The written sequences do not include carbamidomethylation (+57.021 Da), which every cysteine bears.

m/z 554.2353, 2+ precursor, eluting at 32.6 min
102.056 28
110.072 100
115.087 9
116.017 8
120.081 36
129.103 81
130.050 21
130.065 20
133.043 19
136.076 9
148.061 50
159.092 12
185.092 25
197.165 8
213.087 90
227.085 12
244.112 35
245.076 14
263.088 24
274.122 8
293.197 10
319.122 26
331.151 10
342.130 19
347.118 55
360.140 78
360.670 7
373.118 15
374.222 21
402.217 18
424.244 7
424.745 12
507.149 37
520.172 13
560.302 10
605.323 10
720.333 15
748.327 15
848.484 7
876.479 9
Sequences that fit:
- KICWCPDE (near certain)
PTMs: only the fixed ones | Formula: C47H70N12O15S2 | Theoretical neutral mass: 1106.4525 Da | Precursor mass error: +3.2 ppm | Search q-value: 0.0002 | Neutral mass: 1106.456 Da | Residues whose order the peaks leave open: K1-C3
Matched peaks:
imm E	102.056
y1-H2O+	130.050
imm C(cam)	133.043
y1+	148.061
imm W	159.092
y2-H2O+	245.076
y2+	263.088
y3-H2O+	342.130
y3+	360.140
int. CPD	373.118
a3+	374.222
b3+	402.217
int. CWC	507.149
y4+	520.172
a5+	720.333
b5+	748.327

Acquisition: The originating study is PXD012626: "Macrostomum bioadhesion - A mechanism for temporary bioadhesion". Material from Macrostomum lignano was analysed. The study identifies the proteins behind temporary adhesion in the flatworm Macrostomum lignano. Adhesive footprints from intact and tail-amputated worms, deglycosylated tail tissue, and lectin PNA pull-downs with blocked-lectin controls were analysed by LC-MS/MS after digestion with different proteases. Experimental condition: strain: DV1; material: tail tissue; extract: deglycosylated. Proteolysis was carried out with Lys-N. Spectra were recorded on Q Exactive using HCD fragmentation.